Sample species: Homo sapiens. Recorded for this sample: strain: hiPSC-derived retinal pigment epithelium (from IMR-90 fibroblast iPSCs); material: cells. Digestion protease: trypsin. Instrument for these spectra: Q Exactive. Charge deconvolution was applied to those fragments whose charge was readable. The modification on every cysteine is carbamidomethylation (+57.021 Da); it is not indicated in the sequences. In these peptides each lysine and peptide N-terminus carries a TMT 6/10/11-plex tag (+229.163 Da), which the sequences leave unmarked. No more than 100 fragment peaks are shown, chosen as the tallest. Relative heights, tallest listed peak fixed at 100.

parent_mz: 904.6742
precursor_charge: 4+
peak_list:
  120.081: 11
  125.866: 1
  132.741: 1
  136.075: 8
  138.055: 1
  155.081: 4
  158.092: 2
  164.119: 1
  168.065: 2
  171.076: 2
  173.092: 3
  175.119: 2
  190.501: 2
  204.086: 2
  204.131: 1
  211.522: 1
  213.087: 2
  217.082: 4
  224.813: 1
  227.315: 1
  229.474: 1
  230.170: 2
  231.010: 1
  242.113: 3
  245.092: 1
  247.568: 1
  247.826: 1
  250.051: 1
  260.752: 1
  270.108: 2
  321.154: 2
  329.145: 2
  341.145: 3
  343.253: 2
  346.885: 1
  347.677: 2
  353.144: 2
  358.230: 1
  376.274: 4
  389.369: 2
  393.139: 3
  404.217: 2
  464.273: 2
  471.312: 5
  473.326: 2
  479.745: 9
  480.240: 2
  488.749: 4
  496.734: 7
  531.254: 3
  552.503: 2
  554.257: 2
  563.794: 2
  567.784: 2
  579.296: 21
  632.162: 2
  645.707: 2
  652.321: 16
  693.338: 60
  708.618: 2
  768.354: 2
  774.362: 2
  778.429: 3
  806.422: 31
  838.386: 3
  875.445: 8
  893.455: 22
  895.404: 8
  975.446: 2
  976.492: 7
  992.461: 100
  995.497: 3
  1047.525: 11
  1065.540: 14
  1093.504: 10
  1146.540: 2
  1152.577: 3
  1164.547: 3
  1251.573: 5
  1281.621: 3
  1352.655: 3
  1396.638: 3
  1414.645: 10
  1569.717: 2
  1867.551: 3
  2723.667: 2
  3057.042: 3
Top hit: FSDNISTASEASETAGSGFLYSATPGADVCFAR (prob. 0.99)
Mods: only the fixed ones
Error: +0.1 ppm
Matched intensity: 78%
Bond coverage: 18 of 32
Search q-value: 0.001
Source protein: Ubiquitin carboxyl-terminal hydrolase 32 (USP32, Q8NFA0)
Organism: Homo sapiens
Neutral mass: 3614.668 Da
Residues the ladder does not order: F1-S2, T7-A8, S12-L20, A27-D28, V29-A32
Peak annotations: immonium F at 120.081 | immonium Y at 136.075 | int. PG at 155.081 | y(1)-NH3 at 158.092 | int. TA at 173.092 | y(1) at 175.119 | int. SE at 217.082 | tag ion at 230.170 | int. PGAD at 341.145 | b(2) at 464.273 | y(9)++ at 496.734 | b(3) at 579.296 | y(5) at 652.321 | b(4) at 693.338 | a(5) at 778.429 | b(5) at 806.422 | y(7) at 838.386 | b(6)-H2O at 875.445 | b(6) at 893.455 | y(8) at 895.404 | y(9)-NH3 at 975.446 | b(7)-H2O at 976.492 | y(9) at 992.461 | b(8)-H2O at 1047.525 | b(8) at 1065.540 | y(10) at 1093.504 | y(11)-H2O at 1146.540 | b(9) at 1152.577 | y(11) at 1164.547 | y(12) at 1251.573 | b(10) at 1281.621 | b(11) at 1352.655 | y(13)-H2O at 1396.638 | y(13) at 1414.645